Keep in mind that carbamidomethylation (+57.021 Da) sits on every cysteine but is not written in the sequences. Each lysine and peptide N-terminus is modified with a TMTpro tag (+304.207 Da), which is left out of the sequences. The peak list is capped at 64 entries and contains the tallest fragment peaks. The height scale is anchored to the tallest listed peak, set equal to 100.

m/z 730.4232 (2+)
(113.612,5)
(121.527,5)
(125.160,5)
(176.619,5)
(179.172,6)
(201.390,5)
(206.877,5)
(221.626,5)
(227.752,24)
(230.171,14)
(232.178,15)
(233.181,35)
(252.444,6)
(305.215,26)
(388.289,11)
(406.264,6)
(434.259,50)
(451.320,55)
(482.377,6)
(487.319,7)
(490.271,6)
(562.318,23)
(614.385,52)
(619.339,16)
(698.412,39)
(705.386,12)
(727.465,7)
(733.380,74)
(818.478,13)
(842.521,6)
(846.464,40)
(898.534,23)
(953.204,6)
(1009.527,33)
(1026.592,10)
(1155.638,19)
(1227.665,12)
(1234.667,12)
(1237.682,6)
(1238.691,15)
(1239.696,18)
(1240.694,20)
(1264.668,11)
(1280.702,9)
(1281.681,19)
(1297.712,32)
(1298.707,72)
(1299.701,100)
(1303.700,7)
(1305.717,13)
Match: EQGNIYK
Estimated probability: 0.99
Modified residues: only the fixed ones | Chemical formula: C53[13C]14H108N12[15N]4O19 | Error: -0.6 ppm | Intensity explained: 42% | Bonds covered: 6 of 6 | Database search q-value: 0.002 | Organism: Homo sapiens | Measured neutral mass: 1458.832 Da | Order taken from the database: none
Annotation:
m/z 305.22: tag ion
m/z 406.26: a(1)
m/z 434.26: b(1)
m/z 451.32: y(1)
m/z 562.32: b(2)
m/z 614.39: y(2)
m/z 619.34: b(3)
m/z 705.39: a(4)
m/z 727.47: y(3)
m/z 733.38: b(4)
m/z 846.46: b(5)
m/z 898.53: y(5)
m/z 1009.53: b(6)
m/z 1026.59: y(6)

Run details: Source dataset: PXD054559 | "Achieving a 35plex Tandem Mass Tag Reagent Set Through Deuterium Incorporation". Sample species: Homo sapiens. Sample details: material: cells. enzyme=trypsin. Dissociation method: HCD.